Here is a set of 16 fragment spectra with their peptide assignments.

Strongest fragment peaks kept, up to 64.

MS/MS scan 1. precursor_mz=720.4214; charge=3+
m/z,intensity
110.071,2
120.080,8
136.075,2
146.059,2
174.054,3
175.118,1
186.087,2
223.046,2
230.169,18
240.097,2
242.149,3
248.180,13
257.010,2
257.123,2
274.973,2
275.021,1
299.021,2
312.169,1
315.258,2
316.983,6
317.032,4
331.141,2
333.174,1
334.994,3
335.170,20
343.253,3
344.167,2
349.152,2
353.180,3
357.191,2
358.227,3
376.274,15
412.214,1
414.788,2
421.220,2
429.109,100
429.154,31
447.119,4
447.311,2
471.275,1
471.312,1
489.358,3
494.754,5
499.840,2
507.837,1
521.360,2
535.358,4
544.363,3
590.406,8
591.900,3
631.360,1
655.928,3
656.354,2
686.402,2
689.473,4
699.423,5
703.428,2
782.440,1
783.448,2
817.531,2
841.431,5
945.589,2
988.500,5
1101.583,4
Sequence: [+229.1629]-GPSGQGQFLIQQVTLK[+229.1629] - 99%
PTMs: a TMT 6/10/11-plex tag on the N-terminus and a TMT 6/10/11-plex tag on K16
Molecular formula: C92[13C]8H165N23[15N]2O27
Peak annotations: 230.17 -> intact tag; 376.27 -> y1; 590.41 -> y3; 120.08 -> F immonium; 841.43 -> b7; 988.50 -> b8; 1101.58 -> b9; 689.47 -> y4; 489.36 -> y2; 656.35 -> b5; 945.59 -> y6; 817.53 -> y5; 471.28 -> b3

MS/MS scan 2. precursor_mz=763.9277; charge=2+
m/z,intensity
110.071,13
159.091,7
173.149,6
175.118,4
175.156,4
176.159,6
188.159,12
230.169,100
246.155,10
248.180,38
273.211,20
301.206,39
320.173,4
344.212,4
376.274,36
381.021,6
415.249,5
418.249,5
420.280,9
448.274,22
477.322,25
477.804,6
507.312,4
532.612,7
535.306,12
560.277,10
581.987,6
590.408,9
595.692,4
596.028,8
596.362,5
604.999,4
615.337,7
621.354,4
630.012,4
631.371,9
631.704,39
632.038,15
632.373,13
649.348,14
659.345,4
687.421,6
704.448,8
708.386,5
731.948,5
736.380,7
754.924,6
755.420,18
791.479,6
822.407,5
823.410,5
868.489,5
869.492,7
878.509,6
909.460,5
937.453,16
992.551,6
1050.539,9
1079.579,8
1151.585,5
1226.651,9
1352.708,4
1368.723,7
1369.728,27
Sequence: [+229.1629]-AFSNSSNLTK[+229.1629] - 99%
PTMs: a TMT 6/10/11-plex tag on the N-terminus and a TMT 6/10/11-plex tag on K10
Molecular formula: C61[13C]8H113N15[15N]2O21
Peak annotations: 230.17 -> intact tag; 301.21 -> b1; 376.27 -> y1; 477.32 -> y2; 448.27 -> b2; 273.21 -> a1; 755.42 -> parent-17^2; 937.45 -> b7; 649.35 -> b4; 535.31 -> b3; 1226.65 -> y9; 590.41 -> y3; 420.28 -> a2; 1050.54 -> b8; 704.45 -> y4; 1079.58 -> y8; 736.38 -> b5; 992.55 -> y7; 687.42 -> y4-17; 754.92 -> parent-18^2; 878.51 -> y6; 791.48 -> y5; 1151.59 -> b9; 823.41 -> b6; 909.46 -> a7; 708.39 -> a5; 621.35 -> a4; 507.31 -> a3

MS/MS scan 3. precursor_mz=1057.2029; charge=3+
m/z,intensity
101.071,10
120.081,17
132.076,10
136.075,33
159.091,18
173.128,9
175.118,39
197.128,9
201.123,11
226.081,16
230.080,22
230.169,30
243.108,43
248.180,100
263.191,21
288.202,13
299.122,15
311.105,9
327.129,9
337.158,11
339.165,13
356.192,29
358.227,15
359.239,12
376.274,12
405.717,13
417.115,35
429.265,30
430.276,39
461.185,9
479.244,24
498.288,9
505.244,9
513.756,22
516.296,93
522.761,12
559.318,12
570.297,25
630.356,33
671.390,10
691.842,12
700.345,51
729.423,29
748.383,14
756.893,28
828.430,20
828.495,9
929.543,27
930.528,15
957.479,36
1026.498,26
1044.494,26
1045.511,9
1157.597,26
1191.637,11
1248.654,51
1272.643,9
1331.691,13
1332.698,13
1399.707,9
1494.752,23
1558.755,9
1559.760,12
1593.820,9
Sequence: [+229.1629]-QASPSQESINQLVYM[+15.9949]GFDTVVAEAALR - 99%
PTMs: a TMT 6/10/11-plex tag on the N-terminus and oxidation on M15
Molecular formula: C135[13C]4H222N35[15N]O46S
Peak annotations: 516.30 -> b3; 1248.65 -> y12; 243.11 -> internal NQ; 175.12 -> y1; 430.28 -> y4; 957.48 -> b7; 630.36 -> y6; 136.08 -> Y immonium; 429.27 -> b2; 230.17 -> intact tag; 356.19 -> internal INQ; 729.42 -> y7; 929.54 -> y9; 1157.60 -> b9; 1026.50 -> b8-18; 1494.75 -> y14-64; 120.08 -> F immonium; 358.23 -> b1; 1332.70 -> y13-64 isotope; 1331.69 -> y13-64; 288.20 -> y2; 559.32 -> y5; 1559.76 -> y14 isotope; 359.24 -> y3; 201.12 -> internal SI; 1191.64 -> y11; 101.07 -> Q immonium; 1593.82 -> y15-64; 173.13 -> internal SI-28; 311.11 -> internal YM[+15.9949]; 828.50 -> y8; 498.29 -> b3-18; 1558.76 -> y14; 1399.71 -> b11

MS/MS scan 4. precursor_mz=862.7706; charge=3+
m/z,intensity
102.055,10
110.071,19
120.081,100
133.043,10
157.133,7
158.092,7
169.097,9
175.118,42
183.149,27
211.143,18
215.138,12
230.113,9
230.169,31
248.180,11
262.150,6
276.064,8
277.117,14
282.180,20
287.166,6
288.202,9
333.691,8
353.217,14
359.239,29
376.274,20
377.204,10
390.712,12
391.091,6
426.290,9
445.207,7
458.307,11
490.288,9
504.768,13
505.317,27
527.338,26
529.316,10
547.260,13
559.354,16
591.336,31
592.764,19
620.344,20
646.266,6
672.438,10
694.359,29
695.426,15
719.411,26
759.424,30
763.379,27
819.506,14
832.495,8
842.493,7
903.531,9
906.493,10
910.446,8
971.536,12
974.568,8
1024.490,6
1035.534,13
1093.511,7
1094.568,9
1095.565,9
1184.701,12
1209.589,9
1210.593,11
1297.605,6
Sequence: [+229.1629]-M[+15.9949]LTPAFELTQDC[+57.0215]DFLTVAIR - 99%
PTMs: a TMT 6/10/11-plex tag on the N-terminus, oxidation on M1 and carbamidomethylation on C12
Molecular formula: C112[13C]4H185N26[15N]O35S2
Peak annotations: 120.08 -> F immonium; 175.12 -> y1; 230.17 -> intact tag; 591.34 -> b3; 759.42 -> b5; 359.24 -> y3; 527.34 -> b3-64; 559.35 -> y5; 695.43 -> b5-64; 819.51 -> y7; 1035.53 -> b7; 971.54 -> b7-64; 1210.59 -> y10 isotope; 458.31 -> y4; 672.44 -> y6; 102.06 -> E immonium; 377.20 -> b1; 133.04 -> C(cam) immonium; 906.49 -> b6; 1095.57 -> y9 isotope; 1094.57 -> y9; 426.29 -> b2-64; 1209.59 -> y10; 490.29 -> b2; 288.20 -> y2; 445.21 -> internal PAFE; 842.49 -> b6-64; 158.09 -> y1-17; 391.09 -> internal DC[+57.0215]D

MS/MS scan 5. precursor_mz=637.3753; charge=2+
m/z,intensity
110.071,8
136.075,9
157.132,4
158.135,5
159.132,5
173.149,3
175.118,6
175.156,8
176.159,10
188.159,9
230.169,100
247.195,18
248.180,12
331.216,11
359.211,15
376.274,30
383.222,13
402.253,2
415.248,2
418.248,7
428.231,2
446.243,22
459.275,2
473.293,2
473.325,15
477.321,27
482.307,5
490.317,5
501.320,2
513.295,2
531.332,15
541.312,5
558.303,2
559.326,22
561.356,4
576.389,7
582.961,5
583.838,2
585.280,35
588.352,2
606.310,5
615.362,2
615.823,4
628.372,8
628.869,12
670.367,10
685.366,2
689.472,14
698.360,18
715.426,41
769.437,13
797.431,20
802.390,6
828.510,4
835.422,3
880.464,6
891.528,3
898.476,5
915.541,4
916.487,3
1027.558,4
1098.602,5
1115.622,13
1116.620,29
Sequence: [+229.1629]-ESLPGANK[+229.1629] - 99%
PTMs: a TMT 6/10/11-plex tag on the N-terminus and a TMT 6/10/11-plex tag on K8
Molecular formula: C50[13C]8H98N12[15N]2O17
Peak annotations: 230.17 -> intact tag; 715.43 -> y5; 376.27 -> y1; 446.24 -> b2; 559.33 -> b3; 359.21 -> b1; 531.33 -> a3; 331.22 -> a1; 628.37 -> parent-18^2; 418.25 -> a2; 880.46 -> b7-18; 490.32 -> y2; 898.48 -> b7; 541.31 -> b3-18; 561.36 -> y3; 828.51 -> y6; 915.54 -> y7; 428.23 -> b2-18; 473.29 -> y2-17

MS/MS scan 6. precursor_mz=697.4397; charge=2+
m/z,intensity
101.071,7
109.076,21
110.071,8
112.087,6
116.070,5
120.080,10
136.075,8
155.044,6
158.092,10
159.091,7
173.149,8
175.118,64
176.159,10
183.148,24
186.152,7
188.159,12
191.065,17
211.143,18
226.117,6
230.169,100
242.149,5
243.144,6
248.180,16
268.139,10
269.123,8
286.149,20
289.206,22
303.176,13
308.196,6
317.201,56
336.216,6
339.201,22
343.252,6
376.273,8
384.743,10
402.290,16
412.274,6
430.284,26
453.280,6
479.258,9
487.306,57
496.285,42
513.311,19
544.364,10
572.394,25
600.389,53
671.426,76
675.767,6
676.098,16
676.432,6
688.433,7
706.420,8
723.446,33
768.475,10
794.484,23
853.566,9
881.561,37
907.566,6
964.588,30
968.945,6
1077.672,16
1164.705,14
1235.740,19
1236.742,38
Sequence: [+229.1629]-SLGIAPLPLQR - 99%
PTMs: a TMT 6/10/11-plex tag on the N-terminus
Molecular formula: C61[13C]4H113N16[15N]O16
Peak annotations: 230.17 -> intact tag; 671.43 -> b5; 175.12 -> y1; 487.31 -> b3; 317.20 -> b1; 600.39 -> b4; 496.29 -> y4-17; 881.56 -> b7; 723.45 -> y6; 964.59 -> y9; 430.28 -> b2; 572.39 -> a4; 183.15 -> internal PL-28; 794.48 -> y7; 339.20 -> internal PLQ; 289.21 -> a1; 286.15 -> y2-17; 513.31 -> y4; 211.14 -> internal PL; 402.29 -> a2; 1077.67 -> y10; 303.18 -> y2; 158.09 -> y1-17; 768.48 -> b6; 853.57 -> a7; 706.42 -> y6-17; 101.07 -> Q immonium; 688.43 -> parent-18^2; 907.57 -> y8; 112.09 -> R-17 immonium; 412.27 -> b2-18; 308.20 -> internal PLP; 242.15 -> internal LQ

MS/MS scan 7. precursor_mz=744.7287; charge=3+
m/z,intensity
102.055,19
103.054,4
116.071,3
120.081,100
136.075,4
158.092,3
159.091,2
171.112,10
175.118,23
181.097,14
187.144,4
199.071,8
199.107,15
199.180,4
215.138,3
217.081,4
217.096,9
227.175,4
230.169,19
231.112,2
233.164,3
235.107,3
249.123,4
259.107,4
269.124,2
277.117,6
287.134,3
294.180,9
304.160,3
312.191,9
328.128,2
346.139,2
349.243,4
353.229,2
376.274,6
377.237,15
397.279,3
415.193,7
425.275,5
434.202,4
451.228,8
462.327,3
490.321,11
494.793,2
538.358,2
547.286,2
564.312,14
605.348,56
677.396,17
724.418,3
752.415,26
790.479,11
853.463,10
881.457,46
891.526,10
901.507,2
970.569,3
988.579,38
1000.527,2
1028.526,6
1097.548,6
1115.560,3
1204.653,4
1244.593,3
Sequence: [+229.1629]-FIDFEFSEPTIILFER - 99%
PTMs: a TMT 6/10/11-plex tag on the N-terminus
Molecular formula: C105[13C]4H159N20[15N]O29
Peak annotations: 120.08 -> F immonium; 605.35 -> b3; 881.46 -> b5; 988.58 -> y8; 752.42 -> b4; 175.12 -> y1; 102.06 -> E immonium; 230.17 -> intact tag; 677.40 -> y5; 377.24 -> b1; 199.11 -> internal PT; 564.31 -> y4; 181.10 -> internal PT-18; 790.48 -> y6; 490.32 -> b2; 853.46 -> a5; 171.11 -> internal PT-28; 891.53 -> y7; 217.10 -> internal FS-18; 294.18 -> internal PTI-18; 312.19 -> internal PTI; 199.07 -> internal SE-18; 451.23 -> y3; 1097.55 -> b7-18; 277.12 -> internal FE; 1028.53 -> b6; 425.28 -> internal PTII; 434.20 -> y3-17; 187.14 -> internal TI-28; 227.18 -> internal II; 217.08 -> internal SE; 1204.65 -> y10; 349.24 -> a1; 259.11 -> internal FE-18; 199.18 -> internal II-28; 249.12 -> internal FE-28; 970.57 -> y8-18; 215.14 -> internal TI; 287.13 -> y2-17; 462.33 -> a2; 158.09 -> y1-17; 1115.56 -> b7; 304.16 -> y2; 235.11 -> internal FS; 1244.59 -> b8; 724.42 -> a4; 1000.53 -> a6; 547.29 -> y4-17; 494.79 -> y8^2; 538.36 -> internal PTIIL

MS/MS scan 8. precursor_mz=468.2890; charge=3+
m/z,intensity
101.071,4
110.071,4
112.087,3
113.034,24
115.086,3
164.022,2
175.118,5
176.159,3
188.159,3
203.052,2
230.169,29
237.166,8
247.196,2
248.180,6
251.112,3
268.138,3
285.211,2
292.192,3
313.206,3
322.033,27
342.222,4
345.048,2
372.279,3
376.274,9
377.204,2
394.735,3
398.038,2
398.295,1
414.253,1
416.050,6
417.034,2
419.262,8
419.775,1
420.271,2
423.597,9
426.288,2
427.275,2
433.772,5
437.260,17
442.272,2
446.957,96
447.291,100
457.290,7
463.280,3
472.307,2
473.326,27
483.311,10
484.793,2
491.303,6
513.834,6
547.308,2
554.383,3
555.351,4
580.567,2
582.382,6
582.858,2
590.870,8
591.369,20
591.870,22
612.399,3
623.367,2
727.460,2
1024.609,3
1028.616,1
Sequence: [+229.1629]-M[+15.9949]LGVQRPK[+229.1629] - 90%
PTMs: a TMT 6/10/11-plex tag on the N-terminus, oxidation on M1 and a TMT 6/10/11-plex tag on K8
Molecular formula: C56[13C]8H113N15[15N]2O15S
Peak annotations: 447.29 -> parent-64^3 isotope; 446.96 -> parent-64^3; 230.17 -> intact tag; 473.33 -> y2; 483.31 -> b3-64; 376.27 -> y1; 237.17 -> y2^2; 457.29 -> y6^2; 513.83 -> y7^2; 582.38 -> b4-64; 101.07 -> Q immonium; 612.40 -> y3-17; 112.09 -> R-17 immonium; 426.29 -> b2-64; 420.27 -> y5-17^2; 547.31 -> b3; 377.20 -> b1

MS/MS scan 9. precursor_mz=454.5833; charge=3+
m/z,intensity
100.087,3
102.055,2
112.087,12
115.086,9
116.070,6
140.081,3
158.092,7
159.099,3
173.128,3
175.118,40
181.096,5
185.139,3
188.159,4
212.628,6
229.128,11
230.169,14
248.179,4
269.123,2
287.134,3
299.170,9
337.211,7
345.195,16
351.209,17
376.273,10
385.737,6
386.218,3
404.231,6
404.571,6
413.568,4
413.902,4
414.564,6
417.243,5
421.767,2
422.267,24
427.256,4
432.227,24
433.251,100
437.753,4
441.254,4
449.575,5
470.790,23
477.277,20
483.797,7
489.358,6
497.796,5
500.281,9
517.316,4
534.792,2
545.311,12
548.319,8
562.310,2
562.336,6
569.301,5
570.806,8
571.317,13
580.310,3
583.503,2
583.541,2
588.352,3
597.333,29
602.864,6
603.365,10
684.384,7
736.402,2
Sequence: [+229.1629]-DSLRPM[+15.9949]IER - 99%
PTMs: a TMT 6/10/11-plex tag on the N-terminus and oxidation on M6
Molecular formula: C54[13C]4H101N16[15N]O18S
Peak annotations: 433.25 -> parent-64^3; 175.12 -> y1; 597.33 -> y5-64; 432.23 -> b2; 351.21 -> b4^2; 345.20 -> b1; 230.17 -> intact tag; 112.09 -> R-17 immonium; 545.31 -> b3; 500.28 -> y4-64; 158.09 -> y1-17; 684.38 -> b4-17; 404.23 -> a2; 417.24 -> y3; 517.32 -> a3; 287.13 -> y2-17; 102.06 -> E immonium

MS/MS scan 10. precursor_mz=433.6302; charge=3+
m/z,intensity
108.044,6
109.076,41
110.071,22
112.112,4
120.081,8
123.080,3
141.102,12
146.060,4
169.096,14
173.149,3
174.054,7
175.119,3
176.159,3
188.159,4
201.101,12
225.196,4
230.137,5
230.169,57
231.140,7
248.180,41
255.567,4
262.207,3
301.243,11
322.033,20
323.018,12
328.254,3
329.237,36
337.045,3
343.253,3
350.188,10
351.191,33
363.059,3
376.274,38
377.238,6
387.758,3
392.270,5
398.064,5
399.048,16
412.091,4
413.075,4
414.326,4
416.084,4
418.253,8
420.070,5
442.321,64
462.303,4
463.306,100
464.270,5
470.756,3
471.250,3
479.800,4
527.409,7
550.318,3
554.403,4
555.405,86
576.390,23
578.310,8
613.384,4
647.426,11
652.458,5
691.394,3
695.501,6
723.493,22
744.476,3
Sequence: [+229.1629]-VLLPAISK[+229.1629] - 99%
PTMs: a TMT 6/10/11-plex tag on the N-terminus and a TMT 6/10/11-plex tag on K8
Molecular formula: C56[13C]8H113N11[15N]2O14
Peak annotations: 463.31 -> y2; 555.41 -> b3; 442.32 -> b2; 230.17 -> intact tag; 376.27 -> y1; 329.24 -> b1; 576.39 -> y3; 723.49 -> b5; 169.10 -> internal PA; 141.10 -> internal PA-28; 301.24 -> a1; 647.43 -> y4; 527.41 -> a3; 695.50 -> a5; 652.46 -> b4; 414.33 -> a2; 744.48 -> y5

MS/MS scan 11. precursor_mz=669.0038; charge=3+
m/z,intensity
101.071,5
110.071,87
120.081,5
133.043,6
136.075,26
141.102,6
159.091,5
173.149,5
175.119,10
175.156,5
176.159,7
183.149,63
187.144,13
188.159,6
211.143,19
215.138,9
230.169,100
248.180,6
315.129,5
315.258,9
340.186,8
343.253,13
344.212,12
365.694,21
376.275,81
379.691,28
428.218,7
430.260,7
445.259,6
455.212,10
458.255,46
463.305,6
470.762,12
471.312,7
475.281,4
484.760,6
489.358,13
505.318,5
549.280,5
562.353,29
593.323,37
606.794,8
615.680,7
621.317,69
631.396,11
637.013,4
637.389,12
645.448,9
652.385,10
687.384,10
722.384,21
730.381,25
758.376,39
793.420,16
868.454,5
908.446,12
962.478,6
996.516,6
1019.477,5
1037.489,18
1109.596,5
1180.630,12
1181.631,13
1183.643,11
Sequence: [+229.1629]-NNYHPIEDAC[+57.0215]WK[+229.1629] - 99%
PTMs: a TMT 6/10/11-plex tag on the N-terminus, carbamidomethylation on C10 and a TMT 6/10/11-plex tag on K12
Molecular formula: C84[13C]8H135N21[15N]2O25S
Peak annotations: 230.17 -> intact tag; 110.07 -> H immonium; 376.28 -> y1; 621.32 -> b3; 183.15 -> internal PI-28; 458.26 -> b2; 758.38 -> b4; 593.32 -> a3; 562.35 -> y2; 379.69 -> b4^2; 136.08 -> Y immonium; 730.38 -> a4; 722.38 -> y3; 211.14 -> internal PI; 1037.49 -> y6; 793.42 -> y4; 908.45 -> y5; 344.21 -> b1; 455.21 -> internal PIED; 340.19 -> internal PIE; 606.79 -> b8^2; 430.26 -> a2; 428.22 -> b5^2; 133.04 -> C(cam) immonium; 484.76 -> b6^2; 159.09 -> W immonium; 549.28 -> b7^2; 1019.48 -> y6-18

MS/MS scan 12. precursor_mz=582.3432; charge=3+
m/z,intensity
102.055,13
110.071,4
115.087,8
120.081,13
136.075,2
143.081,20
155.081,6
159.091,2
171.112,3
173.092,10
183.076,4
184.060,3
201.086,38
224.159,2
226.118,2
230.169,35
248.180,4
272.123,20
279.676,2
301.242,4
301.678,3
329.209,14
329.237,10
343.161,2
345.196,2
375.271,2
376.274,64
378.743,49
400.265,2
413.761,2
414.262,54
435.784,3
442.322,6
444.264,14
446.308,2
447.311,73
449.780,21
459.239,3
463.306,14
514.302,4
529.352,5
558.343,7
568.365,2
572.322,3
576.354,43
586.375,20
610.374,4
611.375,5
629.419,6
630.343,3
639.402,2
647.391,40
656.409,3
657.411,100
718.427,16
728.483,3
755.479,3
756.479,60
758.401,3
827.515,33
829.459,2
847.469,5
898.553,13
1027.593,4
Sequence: [+229.1629]-VLSGAVAAEAAEAK[+229.1629] - 99%
PTMs: a TMT 6/10/11-plex tag on the N-terminus and a TMT 6/10/11-plex tag on K14
Molecular formula: C71[13C]8H135N17[15N]2O24
Peak annotations: 657.41 -> b5; 447.31 -> y2; 376.27 -> y1; 756.48 -> b6; 576.35 -> y3; 647.39 -> y4; 201.09 -> internal AE; 230.17 -> intact tag; 827.52 -> b7; 272.12 -> internal AAE; 143.08 -> internal AA; 586.38 -> b4; 718.43 -> y5; 102.06 -> E immonium; 898.55 -> b8; 329.24 -> b1; 173.09 -> internal AE-28; 115.09 -> internal AA-28; 558.34 -> y3-18; 629.42 -> a5; 442.32 -> b2; 847.47 -> y6; 529.35 -> b3; 1027.59 -> b9; 301.24 -> a1; 183.08 -> internal AE-18; 728.48 -> a6; 171.11 -> internal AV; 279.68 -> y3-18^2; 829.46 -> y6-18; 568.37 -> b4-18; 343.16 -> internal AAEA; 224.16 -> y2^2; 639.40 -> b5-18

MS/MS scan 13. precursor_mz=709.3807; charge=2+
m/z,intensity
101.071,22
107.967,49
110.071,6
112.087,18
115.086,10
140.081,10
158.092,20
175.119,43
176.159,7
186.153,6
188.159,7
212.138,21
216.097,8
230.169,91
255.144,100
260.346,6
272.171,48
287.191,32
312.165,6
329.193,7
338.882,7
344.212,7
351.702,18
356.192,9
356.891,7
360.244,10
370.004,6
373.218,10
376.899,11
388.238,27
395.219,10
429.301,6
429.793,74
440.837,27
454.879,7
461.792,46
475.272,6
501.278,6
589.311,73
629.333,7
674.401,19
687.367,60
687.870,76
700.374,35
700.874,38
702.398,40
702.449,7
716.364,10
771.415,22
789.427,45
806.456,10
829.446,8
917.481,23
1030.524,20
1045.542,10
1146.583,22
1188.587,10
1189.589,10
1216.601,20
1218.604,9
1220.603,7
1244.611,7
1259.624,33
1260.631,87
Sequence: [+229.1629]-GTSNLSQQTPR - 99%
PTMs: a TMT 6/10/11-plex tag on the N-terminus
Molecular formula: C55[13C]4H101N18[15N]O21
Peak annotations: 255.14 -> y2-17; 230.17 -> intact tag; 589.31 -> b4; 272.17 -> y2; 789.43 -> b6; 175.12 -> y1; 702.40 -> b5; 700.87 -> parent-17^2; 700.37 -> parent-18^2; 287.19 -> b1; 388.24 -> b2; 917.48 -> b7; 1146.58 -> b9; 101.07 -> Q immonium; 771.42 -> b6-18; 1030.52 -> y9; 158.09 -> y1-17; 674.40 -> a5; 112.09 -> R-17 immonium; 373.22 -> y3; 1045.54 -> b8; 360.24 -> a2; 716.36 -> y6; 356.19 -> y3-17; 216.10 -> internal SQ; 829.45 -> y7; 629.33 -> y5; 501.28 -> y4; 475.27 -> b3

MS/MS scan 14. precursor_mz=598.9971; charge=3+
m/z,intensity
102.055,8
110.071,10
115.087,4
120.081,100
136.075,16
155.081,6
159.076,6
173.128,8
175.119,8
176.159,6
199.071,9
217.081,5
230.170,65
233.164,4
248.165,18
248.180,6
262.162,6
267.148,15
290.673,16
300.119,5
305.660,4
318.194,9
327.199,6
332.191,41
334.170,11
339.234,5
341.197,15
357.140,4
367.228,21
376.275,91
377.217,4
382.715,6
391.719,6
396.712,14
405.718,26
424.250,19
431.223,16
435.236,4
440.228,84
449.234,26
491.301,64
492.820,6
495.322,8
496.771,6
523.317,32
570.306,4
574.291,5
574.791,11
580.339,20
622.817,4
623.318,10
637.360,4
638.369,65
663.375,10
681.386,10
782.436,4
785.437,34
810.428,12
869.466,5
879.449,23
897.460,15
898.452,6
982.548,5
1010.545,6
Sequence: [+229.1629]-HGVGTESLFFDK[+229.1629] - 99%
PTMs: a TMT 6/10/11-plex tag on the N-terminus and a TMT 6/10/11-plex tag on K12
Molecular formula: C77[13C]8H129N17[15N]2O23
Peak annotations: 120.08 -> F immonium; 376.28 -> y1; 440.23 -> b7-18^2; 230.17 -> intact tag; 638.37 -> y3; 491.30 -> y2; 332.19 -> b5-18^2; 785.44 -> y4; 523.32 -> b3; 449.23 -> b7^2; 405.72 -> b6^2; 879.45 -> b7-18; 367.23 -> b1; 580.34 -> b4; 424.25 -> b2; 290.67 -> b4^2; 341.20 -> b5^2; 897.46 -> b7; 396.71 -> b6-18^2; 810.43 -> b6; 681.39 -> b5; 663.38 -> b5-18; 110.07 -> H immonium; 199.07 -> internal ES-18; 495.32 -> a3; 102.06 -> E immonium; 159.08 -> internal GT; 262.16 -> b3^2; 1010.55 -> b8; 496.77 -> b8-18^2; 869.47 -> a7; 339.23 -> a1; 982.55 -> a8; 217.08 -> internal ES; 570.31 -> b9-18^2; 782.44 -> a6

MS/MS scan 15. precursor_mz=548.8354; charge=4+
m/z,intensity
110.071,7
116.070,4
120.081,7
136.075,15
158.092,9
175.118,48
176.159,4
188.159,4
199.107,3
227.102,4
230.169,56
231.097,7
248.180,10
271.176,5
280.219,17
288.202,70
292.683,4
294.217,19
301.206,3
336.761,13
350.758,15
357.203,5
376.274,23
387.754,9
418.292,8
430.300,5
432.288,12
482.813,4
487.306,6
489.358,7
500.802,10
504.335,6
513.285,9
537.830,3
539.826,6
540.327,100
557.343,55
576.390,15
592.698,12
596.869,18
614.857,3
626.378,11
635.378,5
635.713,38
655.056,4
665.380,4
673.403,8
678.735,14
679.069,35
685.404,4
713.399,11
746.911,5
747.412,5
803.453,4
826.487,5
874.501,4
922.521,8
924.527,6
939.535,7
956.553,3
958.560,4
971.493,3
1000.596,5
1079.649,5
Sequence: [+229.1629]-K[+229.1629]IYTDLPEK[+229.1629]EIR - 99%
PTMs: a TMT 6/10/11-plex tag on the N-terminus, a TMT 6/10/11-plex tag on K1 and a TMT 6/10/11-plex tag on K9
Molecular formula: C92[13C]12H173N20[15N]3O27
Peak annotations: 540.33 -> b5^2; 288.20 -> y2; 230.17 -> intact tag; 557.34 -> y7^2; 175.12 -> y1; 635.71 -> b10^3; 294.22 -> b1^2; 596.87 -> b6^2; 136.08 -> Y immonium; 350.76 -> b2^2; 592.70 -> b9^3; 432.29 -> b3^2; 713.40 -> internal PEK[+229.1629]E; 500.80 -> y6^2; 158.09 -> y1-17; 387.75 -> y4^2; 673.40 -> b11^3; 487.31 -> internal EK[+229.1629]; 271.18 -> y2-17; 826.49 -> internal PEK[+229.1629]EI; 1000.60 -> y6; 1079.65 -> b5; 747.41 -> y10^2 isotope; 746.91 -> y10^2; 482.81 -> b4^2; 803.45 -> y11^2; 227.10 -> internal PE; 665.38 -> y9^2; 199.11 -> internal PE-28; 614.86 -> y8^2

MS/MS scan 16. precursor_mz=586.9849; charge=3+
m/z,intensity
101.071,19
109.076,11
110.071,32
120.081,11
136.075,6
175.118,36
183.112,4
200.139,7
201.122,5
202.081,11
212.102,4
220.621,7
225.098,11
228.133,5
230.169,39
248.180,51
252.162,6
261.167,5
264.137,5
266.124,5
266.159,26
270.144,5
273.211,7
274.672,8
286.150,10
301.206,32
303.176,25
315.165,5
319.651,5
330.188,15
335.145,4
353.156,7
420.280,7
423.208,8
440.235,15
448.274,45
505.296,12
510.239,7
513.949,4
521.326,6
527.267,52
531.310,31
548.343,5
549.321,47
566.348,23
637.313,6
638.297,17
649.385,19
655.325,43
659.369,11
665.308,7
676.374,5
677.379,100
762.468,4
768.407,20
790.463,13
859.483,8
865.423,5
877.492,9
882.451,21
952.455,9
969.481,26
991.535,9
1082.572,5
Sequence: [+229.1629]-AFTQLSNLQSHQR - 99%
PTMs: a TMT 6/10/11-plex tag on the N-terminus
Molecular formula: C73[13C]4H124N23[15N]O23
Peak annotations: 677.38 -> b4; 527.27 -> y4; 549.32 -> b3; 448.27 -> b2; 655.33 -> y5; 230.17 -> intact tag; 175.12 -> y1; 301.21 -> b1; 110.07 -> H immonium; 531.31 -> b3-18; 969.48 -> y8; 303.18 -> y2; 882.45 -> y7; 768.41 -> y6; 101.07 -> Q immonium; 649.39 -> a4; 638.30 -> y5-17; 440.24 -> y3; 790.46 -> b5; 225.10 -> internal SH; 120.08 -> F immonium; 659.37 -> b4-18; 202.08 -> internal SN; 286.15 -> y2-17; 877.49 -> b6; 952.46 -> y8-17; 991.54 -> b7; 859.48 -> b6-18; 423.21 -> y3-17; 353.16 -> internal QSH; 200.14 -> internal NL-28; 420.28 -> a2; 220.62 -> y3^2; 510.24 -> y4-17; 273.21 -> a1; 521.33 -> a3; 637.31 -> y5-18; 266.12 -> internal HQ; 319.65 -> y5-17^2; 865.42 -> y7-17; 1082.57 -> y9; 228.13 -> internal NL; 264.14 -> y4^2; 201.12 -> internal LS; 315.17 -> internal LSN; 335.15 -> internal QSH-18; 183.11 -> internal LS-18; 762.47 -> a5

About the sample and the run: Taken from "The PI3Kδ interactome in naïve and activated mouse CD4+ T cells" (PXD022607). Taxon: Mus musculus. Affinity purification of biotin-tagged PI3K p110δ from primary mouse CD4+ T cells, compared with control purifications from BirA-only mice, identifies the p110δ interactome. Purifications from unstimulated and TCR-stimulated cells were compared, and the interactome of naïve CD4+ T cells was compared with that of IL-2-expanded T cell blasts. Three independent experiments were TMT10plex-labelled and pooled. Sample conditions: material: CD4+ T cell blasts; extract: streptavidin affinity purification; mixed: p110δ-AviTag vs control pull-down, unstimulated vs TCR-stimulated. Proteins were digested with trypsin. Mass spectrometer: Q Exactive Plus. Fragmentation method: HCD.